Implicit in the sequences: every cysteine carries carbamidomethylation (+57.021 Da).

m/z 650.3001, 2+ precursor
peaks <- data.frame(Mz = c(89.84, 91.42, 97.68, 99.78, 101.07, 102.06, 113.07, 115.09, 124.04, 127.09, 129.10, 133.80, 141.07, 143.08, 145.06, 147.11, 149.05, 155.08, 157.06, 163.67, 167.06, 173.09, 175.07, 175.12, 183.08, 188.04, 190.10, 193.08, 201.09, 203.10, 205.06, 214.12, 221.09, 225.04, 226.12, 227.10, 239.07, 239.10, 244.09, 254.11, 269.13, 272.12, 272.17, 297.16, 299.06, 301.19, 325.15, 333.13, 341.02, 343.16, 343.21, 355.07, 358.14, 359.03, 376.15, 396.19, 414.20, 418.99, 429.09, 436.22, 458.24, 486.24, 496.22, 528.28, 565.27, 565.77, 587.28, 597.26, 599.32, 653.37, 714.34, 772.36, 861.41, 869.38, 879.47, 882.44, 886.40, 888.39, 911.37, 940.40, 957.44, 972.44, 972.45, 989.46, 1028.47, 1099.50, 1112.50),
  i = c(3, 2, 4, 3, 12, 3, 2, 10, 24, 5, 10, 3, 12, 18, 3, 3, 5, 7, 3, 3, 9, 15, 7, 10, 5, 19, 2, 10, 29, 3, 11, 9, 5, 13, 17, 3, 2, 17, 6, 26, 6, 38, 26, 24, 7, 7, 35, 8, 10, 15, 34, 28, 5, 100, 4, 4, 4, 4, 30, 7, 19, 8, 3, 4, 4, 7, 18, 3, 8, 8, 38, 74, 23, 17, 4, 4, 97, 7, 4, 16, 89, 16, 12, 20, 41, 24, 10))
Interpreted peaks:
- y1, 175.12
- y2, 272.17
- y3, 343.21
- y4, 458.24
- y5, 587.28
- y7, 772.36
- y8, 886.40
- y9, 957.44
- y10, 1028.47
- y11, 1099.50
- b2, 201.09
- b3, 272.12
- b4, 343.16
- b5, 414.20
- y8-NH3, 869.38
- y9-NH3, 940.40
- b2-H2O, 183.08
- b3-H2O, 254.11
- b4-H2O, 325.15
- b5-H2O, 396.19
- a1, 102.06
- a2, 173.09
- int AA-CO, 115.09
- int AA, 143.08
- int AAA, 214.12
- imm(Q), 101.07
Suggested sequence: EAAAANGQEDAPR
How sure: 99%
Chemical formula: C51H82N18O22
Monoisotopic mass: 1298.5851 Da
Mass error: +0.4 ppm
Bonds covered: 10 of 12
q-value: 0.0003
From protein: RNA chaperone ProQ (proQ, A0ABD0BR87)
Protein positions: 123-135
Protein's organism: Enterobacter cloacae
Precursor neutral mass: 1298.586 Da
Residues the ladder does not order: E1-A2, G7-Q8

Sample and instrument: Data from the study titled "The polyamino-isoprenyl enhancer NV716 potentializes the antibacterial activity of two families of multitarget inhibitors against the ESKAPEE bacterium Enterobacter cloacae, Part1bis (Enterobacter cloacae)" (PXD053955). Sample from Enterobacter cloacae. Sample conditions: strain: ATCC 23355; material: cell lysate; extract: streptavidin enrichment of click-labelled proteins. Proteolysis was carried out with trypsin. Instrument = Q Exactive Plus. Fragment peaks have been charge-reduced to 1+ wherever their charge could be determined.